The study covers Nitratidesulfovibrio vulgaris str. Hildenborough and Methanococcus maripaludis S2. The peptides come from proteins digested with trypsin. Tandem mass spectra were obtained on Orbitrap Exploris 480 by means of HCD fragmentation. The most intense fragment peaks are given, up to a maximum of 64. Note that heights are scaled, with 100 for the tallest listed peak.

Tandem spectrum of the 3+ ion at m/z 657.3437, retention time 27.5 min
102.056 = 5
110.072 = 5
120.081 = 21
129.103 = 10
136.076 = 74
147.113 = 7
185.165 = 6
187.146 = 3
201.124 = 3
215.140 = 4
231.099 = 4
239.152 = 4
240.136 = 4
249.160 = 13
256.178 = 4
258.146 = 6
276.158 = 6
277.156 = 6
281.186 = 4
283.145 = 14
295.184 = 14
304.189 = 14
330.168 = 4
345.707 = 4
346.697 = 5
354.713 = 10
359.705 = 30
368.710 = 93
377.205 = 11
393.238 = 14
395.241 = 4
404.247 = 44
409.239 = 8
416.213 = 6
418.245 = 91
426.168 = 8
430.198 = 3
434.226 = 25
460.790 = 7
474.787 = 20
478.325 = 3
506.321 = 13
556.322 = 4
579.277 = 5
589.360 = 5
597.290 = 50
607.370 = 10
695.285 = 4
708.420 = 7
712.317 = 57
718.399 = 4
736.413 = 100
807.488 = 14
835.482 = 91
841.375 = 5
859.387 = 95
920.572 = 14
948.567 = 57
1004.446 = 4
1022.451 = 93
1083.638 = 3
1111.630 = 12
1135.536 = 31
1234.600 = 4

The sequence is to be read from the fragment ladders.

Since the precursor at m/z 657.3437 has charge 3+, its neutral mass is 1969.009 Da.

In the y series, reading runs from the C-terminus and begins at water plus a proton (19.018):
y1 147.113: +128.095 = K
y2 276.158: +129.045 = E
y3 377.205: +101.047 = T
y4 434.226: +57.021 = G
y5 597.290: +163.064 = Y
y6 712.317: +115.027 = D
y7 859.387: +147.070 = F
y8 1022.451: +163.064 = Y
y9 1135.536: +113.085 = L/I
y10 1234.600: +99.064 = V
From the final y ion to the whole peptide (MH+): 735.42 = an open gap

Reading from the N-terminal end, the b series starts at a proton (1.007):
b2 256.178: +255.171 = a gap consistent with R + V
b3 393.238: +137.060 = H
b4 506.321: +113.083 = L/I
b5 607.370: +101.049 = T
b6 736.413: +129.043 = E
b7 835.482: +99.069 = V
b8 948.567: +113.085 = L/I
b9 1111.630: +163.063 = Y

What the steps support is <255.171>HLTEVLYFDYGTEK; they leave the rest open. L stands for leucine or isoleucine, which have the same mass.

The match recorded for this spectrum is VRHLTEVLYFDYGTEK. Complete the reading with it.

Gap 255.171 -> VR (255.170)
The whole peptide comes to 1968.995 Da, against 1969.009 measured.

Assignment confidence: 99%
Fragment ions: 102.056 Imm-E, 110.072 Imm-H, 120.081 Imm-F, 129.103 y(1)-H2O, 136.076 Imm-Y, 147.113 y(1), 187.146 int(LT-CO), 215.140 int(LT), 231.099 int(TE), 239.152 b(2)-NH3, 249.160 int(LY-CO), 256.178 b(2), 258.146 y(2)-H2O, 276.158 y(2), 277.156 int(LY), 295.184 b(5)-H2O++, 304.189 b(5)++, 330.168 int(TEV), 359.705 b(6)-H2O++, 368.710 b(6)++, 377.205 y(3), 393.238 b(3), 409.239 b(7)-H2O++, 416.213 y(4)-H2O, 418.245 b(7)++, 426.168 int(YFD), 430.198 y(7)++, 434.226 y(4), 474.787 b(8)++, 478.325 a(4), 506.321 b(4), 556.322 b(9)++, 579.277 y(5)-H2O, 589.360 b(5)-H2O, 597.290 y(5), 607.370 b(5), 695.285 y(6)-NH3, 708.420 a(6), 712.317 y(6), 718.399 b(6)-H2O, 736.413 b(6), 807.488 a(7), 835.482 b(7), 841.375 y(7)-H2O, 859.387 y(7), 920.572 a(8), 948.567 b(8), 1004.446 y(8)-H2O, 1022.451 y(8), 1083.638 a(9), 1111.630 b(9), 1135.536 y(9), 1234.600 y(10)